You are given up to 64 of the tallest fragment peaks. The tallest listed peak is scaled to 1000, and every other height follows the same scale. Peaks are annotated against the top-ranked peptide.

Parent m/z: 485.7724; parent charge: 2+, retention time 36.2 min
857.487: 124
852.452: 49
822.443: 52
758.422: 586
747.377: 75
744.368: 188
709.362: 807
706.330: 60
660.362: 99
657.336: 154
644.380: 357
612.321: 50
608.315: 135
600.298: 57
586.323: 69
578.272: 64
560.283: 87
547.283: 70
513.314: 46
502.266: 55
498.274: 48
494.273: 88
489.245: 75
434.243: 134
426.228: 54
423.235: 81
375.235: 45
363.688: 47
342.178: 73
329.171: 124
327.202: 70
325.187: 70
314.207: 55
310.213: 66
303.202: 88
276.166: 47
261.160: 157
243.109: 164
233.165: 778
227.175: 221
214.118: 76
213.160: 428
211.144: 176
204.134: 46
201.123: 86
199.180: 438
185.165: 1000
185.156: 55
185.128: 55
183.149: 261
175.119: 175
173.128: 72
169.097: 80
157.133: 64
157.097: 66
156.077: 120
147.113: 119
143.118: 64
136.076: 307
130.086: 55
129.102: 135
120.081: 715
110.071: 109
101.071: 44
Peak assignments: 156.077 (y(1) +H), 243.109 (y(2) +S), 342.178 (y(3) +V), 489.245 (y(4) +F), 560.283 (y(5) +A), 657.336 (y(6) +P), 329.171 (y(6)^2), 744.368 (y(7) +S), 227.175 (b(2) +IL), 314.207 (b(3) +S), 199.180 (a(2)), 502.266 (int. PAFVS), 110.071 (H immonium), 120.081 (F immonium)
Best match: ILSPAFVSH
ID confidence: 99%
Mods: none
Theoretical neutral mass: 969.5284 Da
Species: Escherichia coli
Specificity: one end was not made by the enzyme

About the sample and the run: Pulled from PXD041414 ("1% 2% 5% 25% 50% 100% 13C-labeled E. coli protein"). Sample species: Escherichia coli. E. coli grown in M9 with 12C/13C glucose mixes; TCA-acetone protein extraction, FASP trypsin digestion; UltiMate 3000 nanoLC with Orbitrap Fusion Tribrid, data-dependent acquisition. The sample: material: cells; medium: M9 minimal medium with glucose; extract: TCA-acetone protein extract, FASP tryptic digest; treatment: 13C-glucose labelling; dose: 5% 13C atom abundance. Digested with trypsin. Peptides were fragmented with HCD and the spectra were recorded on Orbitrap Fusion.